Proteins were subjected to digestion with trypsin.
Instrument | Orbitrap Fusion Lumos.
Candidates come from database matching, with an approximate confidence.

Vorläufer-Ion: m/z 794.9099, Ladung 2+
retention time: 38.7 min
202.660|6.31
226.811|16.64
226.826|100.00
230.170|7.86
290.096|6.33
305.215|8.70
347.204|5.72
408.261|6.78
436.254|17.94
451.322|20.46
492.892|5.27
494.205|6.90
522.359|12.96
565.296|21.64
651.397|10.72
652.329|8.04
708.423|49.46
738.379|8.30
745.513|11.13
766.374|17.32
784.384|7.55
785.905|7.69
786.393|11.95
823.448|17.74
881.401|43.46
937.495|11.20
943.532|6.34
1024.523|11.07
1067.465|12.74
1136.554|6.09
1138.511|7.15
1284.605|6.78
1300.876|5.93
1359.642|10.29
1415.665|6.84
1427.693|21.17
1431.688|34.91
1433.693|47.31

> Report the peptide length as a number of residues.
Residues: 9.

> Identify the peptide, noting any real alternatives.
[TMTpro]-MESNN[Deamidated]GEAK[TMTpro] (confident, 99%)

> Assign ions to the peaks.
305.215 (intact tag), 408.261 (a1), 436.254 (b1), 451.322 (y1), 522.359 (y2), 565.296 (b2), 651.397 (y3), 652.329 (b3), 708.423 (y4), 738.379 (a4), 766.374 (b4), 785.905 (p-H2O^2), 786.393 (p-NH3^2), 823.448 (y5), 881.401 (b5), 937.495 (y6), 1024.523 (y7), 1067.465 (b7), 1136.554 (y8-NH3), 1138.511 (b8)

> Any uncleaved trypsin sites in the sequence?
No missed sites.

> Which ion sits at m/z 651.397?
That's y3 at m/z 651.397, in other words the last 3 residues (EAK), charge 1+.